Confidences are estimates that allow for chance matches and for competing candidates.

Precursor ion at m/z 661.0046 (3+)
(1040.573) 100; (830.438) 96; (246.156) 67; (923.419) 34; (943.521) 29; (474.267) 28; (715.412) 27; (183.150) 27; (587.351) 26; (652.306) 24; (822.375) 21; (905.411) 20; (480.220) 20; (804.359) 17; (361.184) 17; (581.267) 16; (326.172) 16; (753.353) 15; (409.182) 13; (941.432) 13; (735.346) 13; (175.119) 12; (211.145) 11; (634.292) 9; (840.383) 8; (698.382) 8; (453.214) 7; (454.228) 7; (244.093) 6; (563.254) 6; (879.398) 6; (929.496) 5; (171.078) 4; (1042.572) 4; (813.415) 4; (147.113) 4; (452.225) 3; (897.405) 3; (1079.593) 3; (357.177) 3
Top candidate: AEAHATATSTPIDQLLDAR
Assignment confidence: confident
Formula: C83H137N25O31
Precursor error: +0.4 ppm
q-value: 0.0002
Order not fixed by the main ion series: A1-H4
Fragment annotation: y1 = 175.119, internal-PI-CO = 183.150, internal-PI = 211.145, internal-DQ = 244.093, y2 = 246.156, internal-PID = 326.172, internal-IDQ = 357.177, y3 = 361.184, b4 = 409.182, a5 = 452.225, internal-PIDQ = 454.228, y4 = 474.267, b5 = 480.220, b6-H2O = 563.254, b6 = 581.267, y5 = 587.351, b7-H2O = 634.292, b7 = 652.306, y6-NH3 = 698.382, y6 = 715.412, b8-H2O = 735.346, b8 = 753.353, y7-NH3 = 813.415, b9-H2O = 822.375, y7 = 830.438, b9 = 840.383, b10-H2O = 923.419, b10 = 941.432, y8 = 943.521, y9 = 1040.573

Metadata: Taxon: Verticillium dahliae JR2. Digest: trypsin. Tandem mass spectra were obtained on Q Exactive HF. These are deconvoluted peaks, so an ion of higher charge, the precursor included, can appear at its 1+ m/z.